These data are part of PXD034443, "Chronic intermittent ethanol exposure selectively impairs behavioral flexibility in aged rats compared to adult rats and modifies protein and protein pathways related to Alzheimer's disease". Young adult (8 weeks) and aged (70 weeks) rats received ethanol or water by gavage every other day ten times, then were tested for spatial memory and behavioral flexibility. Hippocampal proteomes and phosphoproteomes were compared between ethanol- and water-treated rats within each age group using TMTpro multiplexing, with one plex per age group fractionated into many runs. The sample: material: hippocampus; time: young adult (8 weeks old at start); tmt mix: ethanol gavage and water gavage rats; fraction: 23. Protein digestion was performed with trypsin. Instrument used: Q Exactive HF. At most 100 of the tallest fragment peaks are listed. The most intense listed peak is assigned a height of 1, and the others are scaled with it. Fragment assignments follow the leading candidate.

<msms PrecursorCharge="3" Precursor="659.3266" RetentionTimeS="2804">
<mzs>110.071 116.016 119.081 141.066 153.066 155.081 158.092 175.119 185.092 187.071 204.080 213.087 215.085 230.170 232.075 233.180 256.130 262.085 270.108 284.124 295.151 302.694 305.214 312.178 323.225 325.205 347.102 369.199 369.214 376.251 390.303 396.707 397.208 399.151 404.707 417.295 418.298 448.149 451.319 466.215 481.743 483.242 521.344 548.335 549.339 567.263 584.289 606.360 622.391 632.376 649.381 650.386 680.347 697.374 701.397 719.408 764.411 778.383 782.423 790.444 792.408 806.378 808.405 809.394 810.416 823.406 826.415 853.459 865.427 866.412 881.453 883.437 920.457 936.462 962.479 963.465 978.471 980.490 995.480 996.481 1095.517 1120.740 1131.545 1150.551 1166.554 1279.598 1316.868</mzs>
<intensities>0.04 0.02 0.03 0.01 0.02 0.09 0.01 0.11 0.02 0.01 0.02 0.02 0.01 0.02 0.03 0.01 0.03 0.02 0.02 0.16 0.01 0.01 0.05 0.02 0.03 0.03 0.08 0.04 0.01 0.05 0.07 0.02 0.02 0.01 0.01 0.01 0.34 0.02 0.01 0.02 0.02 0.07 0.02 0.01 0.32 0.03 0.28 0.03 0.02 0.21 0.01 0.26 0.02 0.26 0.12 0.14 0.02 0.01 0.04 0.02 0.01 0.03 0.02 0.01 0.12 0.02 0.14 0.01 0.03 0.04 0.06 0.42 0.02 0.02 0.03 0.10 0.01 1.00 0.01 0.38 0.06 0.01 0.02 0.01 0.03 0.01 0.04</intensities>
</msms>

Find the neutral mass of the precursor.
Taking the proton mass 1.00728 off the m/z and then multiplying by 3 gives 1974.958 Da.

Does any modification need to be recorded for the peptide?
Yes, modified as follows: a TMTpro tag on the N-terminus and carbamidomethylation on C4.

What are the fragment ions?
{"175.119": "y1 +R", "312.178": "y2 +H", "369.199": "y3 +G", "483.242": "y4 +N", "584.289": "y5 +T", "697.374": "y6 +I", "826.415": "y7 +E", "883.437": "y8 +G", "980.490": "y9 +P", "1095.517": "y10 +D", "1166.554": "y11 +A", "418.298": "b1 +[+304.2071]-I", "549.339": "b2 +M", "650.386": "b3 +T", "810.416": "b4 +C[+57.0215]", "881.453": "b5 +A", "996.481": "b6 +D", "1150.551": "b8 +PG", "1279.598": "b9 +E", "158.092": "y1-NH3", "295.151": "y2-NH3", "466.215": "y4-NH3", "567.263": "y5-NH3", "680.347": "y6-NH3", "808.405": "y7-H2O", "809.394": "y7-NH3", "404.707": "y7-H2O^2", "865.427": "y8-H2O", "866.412": "y8-NH3", "962.479": "y9-H2O", "963.465": "y9-NH3", "481.743": "y9-H2O^2", "632.376": "b3-H2O", "792.408": "b4-H2O", "978.471": "b6-H2O", "390.303": "a1", "521.344": "a2", "622.391": "a3", "782.423": "a4", "853.459": "a5", "155.081": "int PG", "185.092": "int DP-CO", "187.071": "int AD", "204.080": "int C[+57.0215]A-CO", "213.087": "int DP", "232.075": "int C[+57.0215]A", "262.085": "int TC[+57.0215]", "270.108": "int DPG", "284.124": "int ADP", "347.102": "int C[+57.0215]AD", "397.208": "int PGEI", "399.151": "int DPGE", "448.149": "int TC[+57.0215]AD", "110.071": "imm. H", "305.214": "intact tag"}

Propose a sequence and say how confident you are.
1. [+304.2071]-IMTC[+57.0215]ADPGEITNGHR [confident, 99%]

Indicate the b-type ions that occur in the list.
b1, b2, b3, b4, b5, b6, b8 and b9.

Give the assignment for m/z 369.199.
You are looking at y3 at m/z 369.199, which corresponds to the last 3 residues (GHR), charge 1+.

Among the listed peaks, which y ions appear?
y1, y2, y3, y4, y5, y6, y7, y8, y9, y10 and y11.